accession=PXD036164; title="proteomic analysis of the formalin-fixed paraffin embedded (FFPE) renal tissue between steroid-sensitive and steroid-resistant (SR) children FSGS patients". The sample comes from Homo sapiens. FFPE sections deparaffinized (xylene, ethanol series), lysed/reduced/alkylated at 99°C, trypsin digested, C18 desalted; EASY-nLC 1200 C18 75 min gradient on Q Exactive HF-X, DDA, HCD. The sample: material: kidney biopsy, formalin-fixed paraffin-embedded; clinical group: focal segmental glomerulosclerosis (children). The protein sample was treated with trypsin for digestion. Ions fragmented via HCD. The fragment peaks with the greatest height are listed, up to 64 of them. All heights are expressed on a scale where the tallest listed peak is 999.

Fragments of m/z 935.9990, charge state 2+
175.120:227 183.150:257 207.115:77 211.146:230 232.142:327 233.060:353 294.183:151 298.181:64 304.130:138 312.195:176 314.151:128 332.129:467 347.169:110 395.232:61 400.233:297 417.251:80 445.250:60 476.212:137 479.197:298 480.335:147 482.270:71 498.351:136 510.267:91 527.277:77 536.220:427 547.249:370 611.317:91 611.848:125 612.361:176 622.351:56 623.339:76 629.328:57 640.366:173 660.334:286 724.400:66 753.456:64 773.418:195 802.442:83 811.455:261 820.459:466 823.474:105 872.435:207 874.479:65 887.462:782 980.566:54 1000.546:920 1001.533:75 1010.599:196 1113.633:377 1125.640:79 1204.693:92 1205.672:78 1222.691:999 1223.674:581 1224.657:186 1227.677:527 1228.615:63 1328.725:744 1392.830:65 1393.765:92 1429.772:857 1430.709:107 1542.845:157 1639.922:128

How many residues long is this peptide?
17 residues.

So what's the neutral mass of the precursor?
1869.983 Da, calculated as (m/z − 1.00728) × 2.

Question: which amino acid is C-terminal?
R = arginine.

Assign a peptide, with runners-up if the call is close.
[Formyl]-GM[Oxidation]VFGIPDGVLELVPQR - 90%

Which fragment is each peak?
y1 at 175.120, b2 at 233.060, a3 at 304.130, b3 at 332.129, y3 at 400.233, int VFGI at 417.251, b4 at 479.197, y4-17 at 482.270, b5 at 536.220, y11^2 at 611.848, y6-17 at 724.400, y15-17^2 at 811.455, y9 at 1010.599, y10 at 1125.640, y11-17 at 1205.672, y11 at 1222.691